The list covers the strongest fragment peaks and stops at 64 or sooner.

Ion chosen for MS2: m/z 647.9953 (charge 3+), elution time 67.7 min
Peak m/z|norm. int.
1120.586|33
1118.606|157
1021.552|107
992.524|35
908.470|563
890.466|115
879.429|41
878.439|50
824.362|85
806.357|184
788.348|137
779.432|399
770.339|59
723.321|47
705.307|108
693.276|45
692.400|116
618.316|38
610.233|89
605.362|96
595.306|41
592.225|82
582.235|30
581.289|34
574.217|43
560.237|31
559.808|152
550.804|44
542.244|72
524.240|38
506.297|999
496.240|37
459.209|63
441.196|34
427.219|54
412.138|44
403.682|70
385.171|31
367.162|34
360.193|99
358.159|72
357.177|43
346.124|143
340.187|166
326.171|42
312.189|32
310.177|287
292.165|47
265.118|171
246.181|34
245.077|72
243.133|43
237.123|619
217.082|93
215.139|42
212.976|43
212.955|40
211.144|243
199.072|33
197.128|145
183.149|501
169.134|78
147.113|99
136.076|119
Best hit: TYTDELTPIESSVPVYK
ID confidence: high
Other contenders: nothing close
Mods: none
Chemical formula: C88H136N18O31
Calculated mass: 1940.9619 Da
Matched intensity: 85%
Bond coverage: 12 of 16
Organism: Bos taurus
Precursor neutral mass: 1940.964 Da
Peaks accounted for:
- 136.076: immonium Y
- 147.113: y1
- 169.134: internal VP-CO
- 183.149: internal PI-CO
- 197.128: internal VP
- 199.072: internal TD-H2O
- 211.144: internal PI
- 215.139: internal LT
- 217.082: internal TD
- 237.123: a2
- 243.133: internal EL
- 245.077: internal DE
- 265.118: b2
- 292.165: y2-H2O
- 310.177: y2
- 312.189: internal LTP
- 340.187: internal PIE
- 346.124: internal TDE
- 358.159: internal DEL
- 360.193: internal PVY
- 427.219: internal PIES
- 459.209: internal TDEL
- 506.297: y4
- 550.804: y10-H2O++
- 559.808: y10++
- 592.225: b5-H2O
- 605.362: y5
- 610.233: b5
- 692.400: y6
- 705.307: b6-H2O
- 723.321: b6
- 779.432: y7
- 806.357: b7-H2O
- 824.362: b7
- 890.466: y8-H2O
- 908.470: y8
- 1021.552: y9
- 1118.606: y10

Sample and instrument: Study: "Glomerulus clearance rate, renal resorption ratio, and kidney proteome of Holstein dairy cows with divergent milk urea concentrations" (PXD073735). In terms of species, the sample is from Bos taurus. The sample: strain: German Holstein; material: kidney cortex and medulla; medium: total mixed ration, 15% crude protein. Protease: trypsin. Note that the instrument was Q Exactive HF.